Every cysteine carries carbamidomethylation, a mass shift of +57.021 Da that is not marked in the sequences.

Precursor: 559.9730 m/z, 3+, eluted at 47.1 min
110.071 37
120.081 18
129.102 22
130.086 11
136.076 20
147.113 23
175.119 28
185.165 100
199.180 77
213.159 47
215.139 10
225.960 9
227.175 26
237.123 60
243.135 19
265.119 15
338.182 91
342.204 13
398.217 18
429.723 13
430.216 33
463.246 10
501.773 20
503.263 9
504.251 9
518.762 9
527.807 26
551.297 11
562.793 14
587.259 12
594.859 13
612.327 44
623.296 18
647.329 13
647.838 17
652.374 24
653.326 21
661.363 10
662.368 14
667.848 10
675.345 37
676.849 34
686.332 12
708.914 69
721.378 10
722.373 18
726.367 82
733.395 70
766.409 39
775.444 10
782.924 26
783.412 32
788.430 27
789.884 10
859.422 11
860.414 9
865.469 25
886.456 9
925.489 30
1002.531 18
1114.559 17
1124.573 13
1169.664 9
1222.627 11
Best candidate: ILSAAGYHVLSLDYR (99%)
Mods: none; Molecular formula: C77H120N20O22; Monoisotopic mass: 1676.8886 Da; Error: +5.1 ppm; Matched intensity: 33%; Backbone bonds with an ion: 9 of 14; Precursor neutral mass: 1676.897 Da
Assignments: {"imm(H)": 110.07, "imm(Y)": 136.08, "y1": 175.12, "a2": 199.18, "b2": 227.18, "y2": 338.18, "b8-H2O++": 398.22, "y8++": 501.77, "y11++": 647.33, "y5": 653.33, "y13++": 726.37, "y6": 766.41, "y7": 865.47, "y8": 1002.53, "y10": 1222.63}

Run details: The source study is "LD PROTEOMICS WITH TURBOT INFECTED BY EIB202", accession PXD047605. This one is from Scophthalmus maximus. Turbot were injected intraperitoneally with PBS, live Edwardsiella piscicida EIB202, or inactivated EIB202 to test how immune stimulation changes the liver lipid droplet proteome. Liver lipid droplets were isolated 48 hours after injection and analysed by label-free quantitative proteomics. The sample: material: liver lipid droplets; time: 48 hours post-injection; treatment: PBS injection (control). Enzyme: trypsin. Fragmentation by HCD; spectra measured on Q Exactive HF.